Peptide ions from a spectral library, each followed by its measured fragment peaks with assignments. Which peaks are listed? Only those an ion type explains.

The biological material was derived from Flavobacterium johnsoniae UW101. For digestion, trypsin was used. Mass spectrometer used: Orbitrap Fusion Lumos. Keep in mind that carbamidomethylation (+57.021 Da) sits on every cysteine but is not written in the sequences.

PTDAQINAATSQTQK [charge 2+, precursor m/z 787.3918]
147.112 83 <y1>
171.112 215 <a2>
199.107 171 <b2>
257.160 66 <y2-H2O>
258.144 105 <y2-NH3>
275.170 81 <y2>
296.123 171 <b3-H2O>
314.133 609 <b3>
315.130 108 <DAQ internal>
357.176 97 <a4>
376.218 198 <y3>
385.170 346 <b4>
495.218 71 <b5-H2O>
496.203 63 <b5-NH3>
504.276 95 <y4>
513.229 546 <b5>
591.307 245 <y5>
598.317 71 <a6>
626.312 195 <b6>
692.354 322 <y6>
763.391 392 <y7>
778.885 58 <parent-NH3 2+>
811.390 82 <b8>
834.429 357 <y8>
931.447 130 <y9-NH3>
948.470 999 <y9>
1044.531 65 <y10-NH3>
1061.554 622 <y10>
1172.585 150 <y11-NH3>
1189.611 238 <y11>
1260.648 152 <y12>
1358.653 73 <y13-NH3>
1375.674 213 <y13>
1476.722 110 <y14>
Match confidence: 99%

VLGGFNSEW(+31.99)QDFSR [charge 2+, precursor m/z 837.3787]
175.118 334 <y1>
177.102 117 <GF-CO internal>
185.164 902 <a2>
205.097 69 <GF internal>
213.159 263 <b2>
228.134 123 <LGG internal>
262.118 216 <FN internal>
262.150 251 <y2>
270.181 75 <b3>
409.219 565 <y3>
524.245 295 <y4>
652.303 223 <y5>
853.344 440 <y6-NH3>
870.371 531 <y6>
981.402 99 <y7-H2O>
999.413 452 <y7>
1068.438 122 <y8-H2O>
1086.444 893 <y8>
1183.462 290 <y9-NH3>
1200.485 717 <y9>
1347.556 185 <y10>
1404.575 191 <y11>
1444.573 164 <y12-NH3>
1461.594 999 <y12>
Match confidence: 90%